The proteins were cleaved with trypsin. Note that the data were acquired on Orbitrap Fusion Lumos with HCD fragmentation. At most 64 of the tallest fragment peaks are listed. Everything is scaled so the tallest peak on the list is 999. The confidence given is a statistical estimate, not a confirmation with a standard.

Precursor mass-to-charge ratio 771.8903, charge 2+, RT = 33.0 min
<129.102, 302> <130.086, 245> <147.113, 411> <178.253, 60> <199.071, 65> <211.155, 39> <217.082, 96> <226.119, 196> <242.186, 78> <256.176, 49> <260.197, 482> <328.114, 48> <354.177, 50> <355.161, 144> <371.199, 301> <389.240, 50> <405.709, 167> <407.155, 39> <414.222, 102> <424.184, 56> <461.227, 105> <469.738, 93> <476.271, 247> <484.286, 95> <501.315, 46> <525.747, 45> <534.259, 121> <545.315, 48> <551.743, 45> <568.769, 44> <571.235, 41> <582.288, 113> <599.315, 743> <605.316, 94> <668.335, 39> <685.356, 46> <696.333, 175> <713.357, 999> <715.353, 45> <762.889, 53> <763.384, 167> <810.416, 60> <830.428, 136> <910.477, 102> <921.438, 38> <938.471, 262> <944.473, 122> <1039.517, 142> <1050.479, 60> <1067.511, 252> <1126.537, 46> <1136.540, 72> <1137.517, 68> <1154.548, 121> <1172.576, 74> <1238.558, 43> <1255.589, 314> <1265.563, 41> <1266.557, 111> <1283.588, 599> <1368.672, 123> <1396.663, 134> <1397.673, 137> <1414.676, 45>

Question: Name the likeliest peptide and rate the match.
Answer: RVDLDNPQESELK
Posterior probability: 0.99
Other candidates: none

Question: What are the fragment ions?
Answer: {"y1": 147.113, "y2": 260.197, "y3": 389.240, "y4": 476.271, "y5": 605.316, "y7": 830.428, "y8": 944.473, "y10": 1172.576, "b2": 256.176, "b3": 371.199, "b4": 484.286, "b5": 599.315, "b6": 713.357, "b7": 810.416, "b7^2": 405.709, "b8": 938.471, "b8^2": 469.738, "b9": 1067.511, "b9^2": 534.259, "b10": 1154.548, "b11": 1283.588, "b12": 1396.663, "y1-18": 129.102, "y1-17": 130.086, "y2-18": 242.186, "y12-18": 1368.672, "b3-17": 354.177, "b5-17": 582.288, "b6-17": 696.333, "b8-17": 921.438, "b8-17^2": 461.227, "b9-17": 1050.479, "b9-17^2": 525.747, "b10-18": 1136.540, "b10-17": 1137.517, "b10-18^2": 568.769, "b11-18": 1265.563, "b11-17": 1266.557, "a8": 910.477, "a9": 1039.517, "a11": 1255.589, "precursor-18^2": 762.889, "precursor-17^2": 763.384, "int ES-18": 199.071, "int ES": 217.082, "int PQ": 226.119, "int PQE": 355.161, "int PQESE": 571.235, "b12 isotope": 1397.673}

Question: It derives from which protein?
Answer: Thiazole synthase (thiG, Q2RHX4), residues 47 to 59.